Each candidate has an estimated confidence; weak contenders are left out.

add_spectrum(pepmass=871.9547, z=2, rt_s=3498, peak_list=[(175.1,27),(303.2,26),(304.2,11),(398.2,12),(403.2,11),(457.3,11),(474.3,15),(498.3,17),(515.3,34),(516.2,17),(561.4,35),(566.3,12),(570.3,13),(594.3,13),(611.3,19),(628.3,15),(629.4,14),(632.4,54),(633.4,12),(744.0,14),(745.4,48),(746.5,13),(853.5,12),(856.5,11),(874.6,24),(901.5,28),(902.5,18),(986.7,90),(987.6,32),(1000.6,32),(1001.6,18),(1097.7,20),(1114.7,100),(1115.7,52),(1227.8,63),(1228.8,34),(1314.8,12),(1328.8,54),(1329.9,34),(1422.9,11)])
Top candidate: GDGGQTLQLQLASALDR - 0.99
Chemical formula: C72H123N23O27
Calculated mass: 1741.8959 Da
Matched intensity: 74%
Backbone bonds with an ion: 10 of 16
Observed mass: 1741.895 Da
Fragment ions: y1 = 175.1 | y3 = 403.2 | y4 = 474.3 | y5 = 561.4 | y6 = 632.4 | y7 = 745.4 | y9 = 986.7 | y10 = 1114.7 | y11 = 1227.8 | y12 = 1328.8 | b6 = 516.2 | b7 = 629.4 | y4-NH3 = 457.3 | y8-NH3 = 856.5 | y10-NH3 = 1097.7 | b5-NH3 = 398.2 | b6-H2O = 498.3 | b7-H2O = 611.3 | b9-NH3 = 853.5 | y6 13C = 633.4 | y7 13C = 746.5 | y9 13C = 987.6 | y10 13C = 1115.7 | y11 13C = 1228.8 | y12 13C = 1329.9

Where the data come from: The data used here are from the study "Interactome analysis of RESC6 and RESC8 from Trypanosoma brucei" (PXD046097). Sample species: Trypanosoma brucei. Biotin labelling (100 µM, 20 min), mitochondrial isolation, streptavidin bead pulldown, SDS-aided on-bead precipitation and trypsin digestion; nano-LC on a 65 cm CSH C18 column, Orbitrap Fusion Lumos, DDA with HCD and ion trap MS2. Conditions of this sample: strain: procyclic form 29-13; material: mitochondrial extract; extract: streptavidin pulldown of biotinylated proteins; genotype: RESC6-TurboID, RESC14 RNAi. Proteins were subjected to digestion with trypsin. Instrument used: Orbitrap Fusion Lumos. Fragmentation used: HCD. The fragment scans are low resolution (about ±0.5 m/z).